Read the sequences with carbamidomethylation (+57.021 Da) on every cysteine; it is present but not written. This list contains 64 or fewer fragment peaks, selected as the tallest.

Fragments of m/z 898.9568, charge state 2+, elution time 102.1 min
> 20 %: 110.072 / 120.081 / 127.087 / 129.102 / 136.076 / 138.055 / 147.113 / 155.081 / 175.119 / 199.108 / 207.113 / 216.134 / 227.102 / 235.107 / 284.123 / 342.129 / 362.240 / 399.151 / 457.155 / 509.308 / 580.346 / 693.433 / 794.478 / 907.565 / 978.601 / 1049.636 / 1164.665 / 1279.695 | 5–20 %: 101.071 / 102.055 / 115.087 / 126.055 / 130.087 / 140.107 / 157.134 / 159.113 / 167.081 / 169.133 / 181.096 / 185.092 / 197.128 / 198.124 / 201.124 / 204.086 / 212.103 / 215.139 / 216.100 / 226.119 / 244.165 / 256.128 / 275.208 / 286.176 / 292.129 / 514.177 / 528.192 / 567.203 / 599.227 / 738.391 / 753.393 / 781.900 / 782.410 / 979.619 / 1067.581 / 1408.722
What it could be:
#1 YAGPEDDAAITLAFSKK: 99%
Modifications: none; Chemical formula: C81H125N19O27; Explained intensity: 76%; Protein: DNA topoisomerase 2-beta (TOP2B, Q02880); Organism: Homo sapiens; Measured neutral mass: 1795.899 Da; Residues whose order the peaks leave open: Y1-A2
Fragment assignments: 147.11 y1, 275.21 y2, 362.24 y3, 509.31 y4, 580.35 y5, 693.43 y6, 794.48 y7, 907.57 y8, 978.60 y9, 1049.64 y10, 1164.67 y11, 1279.70 y12, 1408.72 y13, 753.39 y14++, 781.90 y15++, 235.11 b2, 292.13 b3, 129.10 y1-H2O, 130.09 y1-NH3, 207.11 a2, 127.09 int GP-CO, 155.08 int GP, 197.13 int IT-H2O, 198.12 int SK-H2O, 199.11 int PE-CO, 215.14 int IT, 216.13 int SK, 226.12 int AGP, 227.10 int PE, 284.12 int GPE, 286.18 int AIT, 342.13 int PED, 399.15 int GPED, 457.16 int PEDD, 528.19 int PEDDA, 599.23 int PEDDAA, 102.06 E immonium, 120.08 F immonium, 136.08 Y immonium

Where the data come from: The material is from Homo sapiens. enzyme=trypsin. MS/MS fragmentation: HCD.